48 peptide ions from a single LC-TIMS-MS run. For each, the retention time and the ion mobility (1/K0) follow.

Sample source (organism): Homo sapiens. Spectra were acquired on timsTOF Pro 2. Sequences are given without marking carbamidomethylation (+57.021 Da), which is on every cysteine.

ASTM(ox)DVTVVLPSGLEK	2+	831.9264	70.4	1.094
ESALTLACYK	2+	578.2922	55.8	0.929
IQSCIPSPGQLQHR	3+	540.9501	49.4	0.891
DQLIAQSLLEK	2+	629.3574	72.0	0.959
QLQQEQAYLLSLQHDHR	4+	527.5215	57.9	0.800
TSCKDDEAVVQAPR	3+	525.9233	32.0	0.863
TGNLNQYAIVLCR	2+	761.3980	68.7	1.040
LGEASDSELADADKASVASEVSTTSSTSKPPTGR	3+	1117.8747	57.5	1.291
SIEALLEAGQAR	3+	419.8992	68.0	0.802
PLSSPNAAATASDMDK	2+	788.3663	45.7	1.059
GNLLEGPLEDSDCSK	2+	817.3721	62.9	1.077
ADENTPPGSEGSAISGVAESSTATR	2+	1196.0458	55.1	1.263
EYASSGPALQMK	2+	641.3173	46.5	0.979
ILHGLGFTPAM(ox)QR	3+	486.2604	54.3	0.772
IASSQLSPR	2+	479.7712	48.0	0.861
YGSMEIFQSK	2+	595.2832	58.3	0.914
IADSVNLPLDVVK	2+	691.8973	77.4	0.988
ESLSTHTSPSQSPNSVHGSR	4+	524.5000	26.7	0.838
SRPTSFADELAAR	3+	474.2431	50.2	0.782
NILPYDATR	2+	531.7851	54.9	0.878
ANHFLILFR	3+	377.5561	70.6	0.751
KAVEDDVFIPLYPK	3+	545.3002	73.8	0.857
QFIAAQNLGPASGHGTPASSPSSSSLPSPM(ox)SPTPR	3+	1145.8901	64.0	1.116
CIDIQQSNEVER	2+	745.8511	43.8	1.020
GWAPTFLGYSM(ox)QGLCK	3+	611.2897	80.4	0.921
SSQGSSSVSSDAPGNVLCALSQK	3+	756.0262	70.8	1.016
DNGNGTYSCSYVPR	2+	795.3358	46.1	1.033
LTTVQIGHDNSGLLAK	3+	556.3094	57.0	0.822
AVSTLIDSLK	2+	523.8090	65.9	0.885
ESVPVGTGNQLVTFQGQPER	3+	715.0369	66.6	0.985
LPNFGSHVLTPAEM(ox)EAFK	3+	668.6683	70.5	0.898
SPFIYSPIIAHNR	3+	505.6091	63.3	0.858
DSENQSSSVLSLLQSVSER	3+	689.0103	94.0	0.946
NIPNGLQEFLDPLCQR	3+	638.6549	93.9	0.905
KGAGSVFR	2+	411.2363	42.5	0.780
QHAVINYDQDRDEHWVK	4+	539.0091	42.4	0.835
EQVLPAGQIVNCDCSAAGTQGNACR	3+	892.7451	60.1	1.099
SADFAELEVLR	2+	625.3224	75.7	0.945
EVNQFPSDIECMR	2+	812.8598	64.7	1.071
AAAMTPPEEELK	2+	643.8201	49.8	0.970
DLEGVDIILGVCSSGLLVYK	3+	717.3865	104.0	1.013
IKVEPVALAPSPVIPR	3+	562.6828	71.2	0.912
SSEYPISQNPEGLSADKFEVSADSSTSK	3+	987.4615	66.3	1.066
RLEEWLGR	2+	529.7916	49.0	0.897
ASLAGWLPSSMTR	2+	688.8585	77.5	0.990
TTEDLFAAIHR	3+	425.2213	61.8	0.767
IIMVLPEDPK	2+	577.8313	68.2	0.931
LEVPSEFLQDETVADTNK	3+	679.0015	78.2	0.934